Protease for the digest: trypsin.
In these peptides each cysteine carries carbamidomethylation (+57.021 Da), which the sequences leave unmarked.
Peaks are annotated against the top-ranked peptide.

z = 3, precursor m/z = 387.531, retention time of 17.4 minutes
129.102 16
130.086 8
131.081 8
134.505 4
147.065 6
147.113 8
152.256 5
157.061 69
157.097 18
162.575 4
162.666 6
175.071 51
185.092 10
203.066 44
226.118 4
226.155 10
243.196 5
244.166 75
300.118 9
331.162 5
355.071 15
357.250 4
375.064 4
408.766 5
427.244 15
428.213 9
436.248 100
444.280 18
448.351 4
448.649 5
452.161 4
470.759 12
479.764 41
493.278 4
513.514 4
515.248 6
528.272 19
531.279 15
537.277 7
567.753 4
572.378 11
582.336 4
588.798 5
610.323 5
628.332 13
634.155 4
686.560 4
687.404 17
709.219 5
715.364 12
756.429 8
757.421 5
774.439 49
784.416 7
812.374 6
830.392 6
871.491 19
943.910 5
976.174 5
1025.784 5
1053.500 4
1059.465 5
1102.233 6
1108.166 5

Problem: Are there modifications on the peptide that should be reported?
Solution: No.

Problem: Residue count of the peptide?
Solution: It contains 11 residues.

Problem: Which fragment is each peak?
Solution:
436.248 → y8 2+
244.166 → y2
175.071 → a2
774.439 → y7
203.066 → b2
479.764 → y9 2+
871.491 → y8
528.272 → y10-H2O 2+
444.280 → y4
157.097 → int SP-CO
687.404 → y6
129.102 → y1-H2O
427.244 → y8-H2O 2+
628.332 → int PSDKSL
470.759 → y9-H2O 2+
572.378 → y5
185.092 → int SP
226.155 → y2-H2O
300.118 → int DSP
428.213 → int PSDK
147.113 → y1
756.429 → y7-H2O
130.086 → y1-NH3
537.277 → y10 2+
515.248 → int PSDKS
331.162 → int SDK
357.250 → y3

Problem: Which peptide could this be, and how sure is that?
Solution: SDSPSDKSLPK
Match probability: 0.99

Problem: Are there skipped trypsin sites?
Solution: Count: 1. Location: after K7.